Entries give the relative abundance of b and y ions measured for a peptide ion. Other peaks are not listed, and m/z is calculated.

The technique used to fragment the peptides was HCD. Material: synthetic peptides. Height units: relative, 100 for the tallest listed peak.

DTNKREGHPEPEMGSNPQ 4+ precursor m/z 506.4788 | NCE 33
147.076 37 y(1)+
217.082 8 b(2)+
244.129 100 y(2)+
308.164 1 b(5)++
331.125 1 b(3)+
388.851 10 b(10)+++
421.202 8 b(11)+++
459.220 1 b(4)+
464.216 12 b(12)+++
469.726 39 b(8)++
507.897 4 b(13)+++
518.252 6 b(9)++
526.904 3 b(14)+++
555.914 2 b(15)+++
582.773 47 b(10)++
615.321 1 b(5)+
631.300 2 b(11)++
695.821 52 b(12)++
761.341 11 b(13)++
789.852 22 b(14)++
801.385 2 b(7)+
833.368 11 b(15)++
890.389 2 b(16)++
938.444 10 b(8)+
1164.539 5 b(10)+

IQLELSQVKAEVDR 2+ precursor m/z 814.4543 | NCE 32
175.119 26 y(1)+
242.150 100 b(2)+
290.146 5 y(2)+
355.234 29 b(3)+
389.214 13 y(3)+
472.762 1 y(8)++
484.277 30 b(4)+
516.278 7 y(9)++
518.257 14 y(4)+
572.820 19 y(10)++
589.294 34 y(5)+
597.361 5 b(5)+
637.341 16 y(11)++
684.393 3 b(6)+
693.883 56 y(12)++
717.389 42 y(6)+
757.912 27 y(13)++
812.451 2 b(7)+
816.457 34 y(7)+
911.520 7 b(8)+
944.516 25 y(8)+
1031.548 86 y(9)+
1110.652 2 b(10)+
1144.632 50 y(10)+
1239.694 3 b(11)+
1273.675 45 y(11)+
1338.763 1 b(12)+
1386.759 53 y(12)+
1453.790 4 b(13)+

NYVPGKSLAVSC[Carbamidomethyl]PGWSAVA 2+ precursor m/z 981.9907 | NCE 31
189.123 8 y(2)+
278.114 88 b(2)+
347.193 2 y(4)+
377.182 100 b(3)+
687.346 46 y(7)+
687.348 46 b(13)++
793.903 14 y(16)++
808.898 4 b(15)++
847.377 7 y(8)+
852.414 4 b(16)++
859.467 5 b(8)+
887.933 3 b(17)++
930.504 7 b(9)+
934.409 2 y(9)+
1029.573 12 b(10)+
1116.605 2 b(11)+
1276.635 15 b(12)+
1430.710 5 b(14)+
1586.800 20 y(16)+

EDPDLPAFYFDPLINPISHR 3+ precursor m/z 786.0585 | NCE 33
175.119 12 y(1)+
245.077 12 b(2)+
305.177 9 y(5)++
312.178 4 y(2)+
362.198 4 y(6)++
399.210 14 y(3)+
457.157 9 b(4)+
512.294 4 y(4)+
523.809 27 y(9)++
570.241 20 b(5)+
581.322 5 y(10)++
609.347 53 y(5)+
654.857 4 y(11)++
723.390 53 y(6)+
736.388 10 y(12)++
809.922 10 y(13)++
836.474 26 y(7)+
845.441 3 y(14)++
893.967 53 y(15)++
949.558 7 y(8)+
1046.611 100 y(9)+
1056.549 3 y(18)++
1161.637 27 y(10)+
1308.706 22 y(11)+
1471.769 10 y(12)+
1618.838 4 y(13)+

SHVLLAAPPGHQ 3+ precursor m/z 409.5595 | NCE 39
147.076 13 y(1)+
219.129 1 b(4)++
219.608 2 y(4)++
225.098 92 b(2)+
268.135 12 y(5)++
284.135 39 y(2)+
324.167 100 b(3)+
341.157 15 y(3)+
437.251 42 b(4)+
438.210 48 y(4)+
452.256 1 y(9)++
535.262 31 y(5)+
550.335 15 b(5)+
606.299 1 y(6)+
621.372 6 b(6)+
692.409 1 b(7)+